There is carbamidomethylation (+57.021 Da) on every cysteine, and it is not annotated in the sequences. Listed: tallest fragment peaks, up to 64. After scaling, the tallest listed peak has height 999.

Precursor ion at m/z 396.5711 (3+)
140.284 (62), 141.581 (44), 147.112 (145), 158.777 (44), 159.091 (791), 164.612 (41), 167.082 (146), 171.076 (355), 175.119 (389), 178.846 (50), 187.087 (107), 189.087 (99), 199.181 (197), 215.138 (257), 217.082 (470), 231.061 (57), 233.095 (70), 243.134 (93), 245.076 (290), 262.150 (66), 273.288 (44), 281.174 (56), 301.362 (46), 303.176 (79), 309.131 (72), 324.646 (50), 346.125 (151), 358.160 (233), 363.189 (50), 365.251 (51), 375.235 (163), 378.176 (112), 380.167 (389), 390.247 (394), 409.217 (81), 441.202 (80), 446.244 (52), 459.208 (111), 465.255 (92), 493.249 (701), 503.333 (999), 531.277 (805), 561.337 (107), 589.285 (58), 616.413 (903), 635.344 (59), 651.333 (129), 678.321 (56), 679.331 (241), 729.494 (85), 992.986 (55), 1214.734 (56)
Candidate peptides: {"TDELIILSRK": "99%"}
Calculated mass: 1186.6921 Da | Precursor error: -0.6 ppm | Intensity explained: 36% | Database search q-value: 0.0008 | From protein: Thioredoxin domain-containing protein (txdc-12.2, Q9N5S7) | Neutral mass: 1186.691 Da | Residues whose order the peaks leave open: T1-D2, S8-R9
Identified fragments:
y1+: 147.112
a2+: 189.087
b2+: 217.082
b3+: 346.125
internal DEL: 358.160
y6++: 365.251
y3+: 390.247
b4-H2O+: 441.202
b4+: 459.208
y4+: 503.333
y5+: 616.413
y6+: 729.494

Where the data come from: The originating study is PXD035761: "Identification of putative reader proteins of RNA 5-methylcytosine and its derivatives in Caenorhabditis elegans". Derived from Caenorhabditis elegans. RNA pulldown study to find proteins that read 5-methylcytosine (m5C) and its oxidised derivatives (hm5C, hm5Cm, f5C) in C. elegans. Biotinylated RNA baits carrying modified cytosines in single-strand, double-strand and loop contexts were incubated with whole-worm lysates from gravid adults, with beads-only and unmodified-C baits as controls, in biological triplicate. The digestion used trypsin. The mass spectrometer was Q Exactive. Note that fragments of known charge are reported as if singly charged.